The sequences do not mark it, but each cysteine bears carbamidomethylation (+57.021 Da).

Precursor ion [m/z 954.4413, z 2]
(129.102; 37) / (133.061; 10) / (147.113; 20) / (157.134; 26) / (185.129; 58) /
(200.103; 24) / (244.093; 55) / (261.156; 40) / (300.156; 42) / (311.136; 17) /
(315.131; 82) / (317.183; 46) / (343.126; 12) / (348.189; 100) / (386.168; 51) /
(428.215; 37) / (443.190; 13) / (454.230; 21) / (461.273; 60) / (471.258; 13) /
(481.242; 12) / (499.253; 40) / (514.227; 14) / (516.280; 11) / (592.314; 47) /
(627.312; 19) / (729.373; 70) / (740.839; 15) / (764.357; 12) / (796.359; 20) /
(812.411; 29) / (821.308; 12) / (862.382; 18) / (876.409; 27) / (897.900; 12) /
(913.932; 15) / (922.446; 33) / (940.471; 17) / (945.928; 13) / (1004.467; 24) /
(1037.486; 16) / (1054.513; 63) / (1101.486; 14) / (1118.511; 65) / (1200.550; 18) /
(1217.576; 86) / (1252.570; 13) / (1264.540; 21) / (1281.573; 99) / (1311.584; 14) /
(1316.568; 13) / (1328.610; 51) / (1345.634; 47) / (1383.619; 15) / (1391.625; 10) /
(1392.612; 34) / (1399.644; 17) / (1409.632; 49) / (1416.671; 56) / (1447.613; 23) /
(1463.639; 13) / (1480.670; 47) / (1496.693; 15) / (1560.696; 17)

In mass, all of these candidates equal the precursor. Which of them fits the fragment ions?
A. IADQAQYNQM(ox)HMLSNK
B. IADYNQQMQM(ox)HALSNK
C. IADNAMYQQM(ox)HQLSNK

Candidate A. The b and y ion matches total 23 for A, 10 for B and 10 for C.

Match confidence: confident
Identified fragments: y3 at 348.189 | y10 at 1281.573 | y10-CH4SO at 1217.576 | int ADQ at 315.131 | y6 at 729.373 | y9 at 1118.511 | y9-CH4SO at 1054.513 | y4 at 461.273 | b2 at 185.129 | y12-CH4SO at 1416.671 | int DQ at 244.093 | int ADQA at 386.168 | y11 at 1409.632 | y11-CH4SO at 1345.634 | y12 at 1480.670 | y5 at 592.314 | b3 at 300.156 | y2 at 261.156 | b5 at 499.253 | b4 at 428.215 | y1-H2O at 129.102 | y11-NH3 at 1392.612 | precursor-CH4SO++ at 922.446 | y7-CH4SO at 812.411 | y7 at 876.409 | a2 at 157.134 | y8 at 1004.467 | int QA at 200.103 | b12 at 1447.613 | y10-NH3 at 1264.540 | y1 at 147.113 | y13-NH3++ at 796.359 | b6 at 627.312 | y14++ at 862.382 | b13 at 1560.696 | y8-CH4SO at 940.471 | y12++ at 740.839 | b12-CH4SO at 1383.619 | b13-CH4SO at 1496.693 | y9-NH3 at 1101.486 | precursor-NH3++ at 945.928 | b11 at 1316.568 | a5 at 471.258 | int DQAQ at 443.190 | y12-NH3 at 1463.639 | b11-CH4SO at 1252.570 | y15++ at 897.900 | b5-H2O at 481.242 | y11-H2O at 1391.625